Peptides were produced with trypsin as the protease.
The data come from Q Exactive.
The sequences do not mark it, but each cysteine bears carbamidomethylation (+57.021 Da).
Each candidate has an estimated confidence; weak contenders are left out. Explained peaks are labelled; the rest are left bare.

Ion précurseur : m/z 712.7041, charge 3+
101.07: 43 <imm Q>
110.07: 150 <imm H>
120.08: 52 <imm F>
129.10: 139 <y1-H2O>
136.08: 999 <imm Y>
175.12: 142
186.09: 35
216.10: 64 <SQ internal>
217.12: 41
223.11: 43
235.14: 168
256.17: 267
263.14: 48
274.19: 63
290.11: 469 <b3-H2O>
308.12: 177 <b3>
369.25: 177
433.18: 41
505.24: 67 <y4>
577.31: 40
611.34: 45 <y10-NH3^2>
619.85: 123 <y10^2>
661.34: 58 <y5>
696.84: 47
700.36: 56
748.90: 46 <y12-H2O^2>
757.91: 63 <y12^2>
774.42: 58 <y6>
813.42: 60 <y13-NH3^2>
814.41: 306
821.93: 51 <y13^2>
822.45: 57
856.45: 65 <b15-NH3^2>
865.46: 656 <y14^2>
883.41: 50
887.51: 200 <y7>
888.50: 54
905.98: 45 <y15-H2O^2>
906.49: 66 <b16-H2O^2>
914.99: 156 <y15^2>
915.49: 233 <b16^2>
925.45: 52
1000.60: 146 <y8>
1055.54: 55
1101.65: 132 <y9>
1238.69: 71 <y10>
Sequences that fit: {"GSYVSQFEHTILLRPTCK": "almost certain, 99%"}
Modified residues: only the fixed ones; Precursor error: +3.3 ppm; Share of listed intensity explained: 72%; Measured neutral mass: 2135.090 Da; Residues whose order the peaks leave open: G1-Y3, F7-E8, P15-T16, C17-K18